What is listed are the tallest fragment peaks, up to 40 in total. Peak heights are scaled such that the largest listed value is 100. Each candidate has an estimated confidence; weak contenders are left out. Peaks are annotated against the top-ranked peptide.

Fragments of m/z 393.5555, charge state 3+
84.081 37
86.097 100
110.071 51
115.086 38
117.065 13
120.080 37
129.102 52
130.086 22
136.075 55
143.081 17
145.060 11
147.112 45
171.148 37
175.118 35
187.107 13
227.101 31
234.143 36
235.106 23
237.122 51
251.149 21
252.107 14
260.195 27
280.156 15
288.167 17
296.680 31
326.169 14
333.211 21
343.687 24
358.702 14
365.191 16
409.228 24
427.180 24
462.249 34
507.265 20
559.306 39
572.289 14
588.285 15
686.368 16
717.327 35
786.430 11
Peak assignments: y1 +K (147.11), y2 +S (234.14), y3 +V (333.21), y4 +E (462.25), y5 +P (559.31), y5++ (280.16), y7 +NL (786.43), b2 +AA (143.08), b5 +LHN (507.27), y1-H2O (129.10), y1-NH3 (130.09), a2 (115.09), PEV internal (326.17), LHN internal (365.19), Imm-K-NH3 (84.08), Imm-L/I (86.10), Imm-H (110.07)
Likeliest peptide: AALHNLPEVSK
How sure: 99%
Other contenders: none
PTMs: none
Chemical formula: C52H87N15O16
Mass error: -0.7 ppm
Share of listed intensity explained: 49%
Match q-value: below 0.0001
From protein: Glycine N-methyltransferase (GNMT, A0A671WPK4)
Organism: Sparus aurata
Neutral mass: 1177.645 Da

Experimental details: The sample was prepared from Sparus aurata. Recorded for this sample: material: skin mucus; treatment: hypoxia. The digest was prepared with trypsin. The spectra were recorded on Q Exactive.